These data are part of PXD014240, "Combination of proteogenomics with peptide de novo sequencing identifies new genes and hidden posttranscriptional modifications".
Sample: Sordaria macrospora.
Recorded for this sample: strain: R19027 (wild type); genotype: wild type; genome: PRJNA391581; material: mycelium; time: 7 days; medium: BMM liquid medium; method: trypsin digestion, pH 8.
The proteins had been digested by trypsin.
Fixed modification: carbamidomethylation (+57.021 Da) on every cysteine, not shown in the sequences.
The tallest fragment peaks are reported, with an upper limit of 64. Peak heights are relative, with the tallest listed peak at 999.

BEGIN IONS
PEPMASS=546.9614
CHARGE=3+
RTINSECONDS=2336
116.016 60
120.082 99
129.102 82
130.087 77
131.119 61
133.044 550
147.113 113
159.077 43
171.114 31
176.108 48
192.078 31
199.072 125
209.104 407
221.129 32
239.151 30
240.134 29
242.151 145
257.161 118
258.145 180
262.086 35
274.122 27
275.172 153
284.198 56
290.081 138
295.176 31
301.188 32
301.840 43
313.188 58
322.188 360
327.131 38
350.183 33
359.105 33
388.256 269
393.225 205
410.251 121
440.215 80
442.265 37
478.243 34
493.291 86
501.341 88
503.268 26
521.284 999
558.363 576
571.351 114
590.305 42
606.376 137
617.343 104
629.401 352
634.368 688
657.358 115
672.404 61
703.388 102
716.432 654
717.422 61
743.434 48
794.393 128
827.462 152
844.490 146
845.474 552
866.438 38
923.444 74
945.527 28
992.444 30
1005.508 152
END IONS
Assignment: AHIAQLCESAGLLQK
ID confidence: high
Modified residues: only the fixed ones
Chemical formula: C70H119N21O22S
Calculated mass: 1637.8559 Da
Bonds covered: 13 of 14
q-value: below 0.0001
Protein: Clathrin heavy chain (SMACR_05963, A0A8S8ZQY1)
Precursor neutral mass: 1637.862 Da
Order not shown by the fragments: A1-H2
Peak labels:
y1 +K: 147.113
y2 +Q: 275.172
y3 +L: 388.256
y4 +L: 501.341
y5 +G: 558.363
y6 +A: 629.401
y7 +S: 716.432
y8 +E: 845.474
y9 +C: 1005.508
b2 +AH: 209.104
b3 +I: 322.188
b4 +A: 393.225
b5 +Q: 521.284
b6 +L: 634.368
b7 +C: 794.393
b8 +E: 923.444
y1-H2O: 129.102
y1-NH3: 130.087
y2-H2O: 257.161
y2-NH3: 258.145
y8-H2O: 827.462
b6-NH3: 617.343
a5: 493.291
a6: 606.376
internal SA: 159.077
internal GL: 171.114
internal QL: 242.151
internal CE-CO: 262.086
internal LC: 274.122
internal GLL: 284.198
internal CE: 290.081
internal IAQ: 313.188
imm. C(cam): 133.044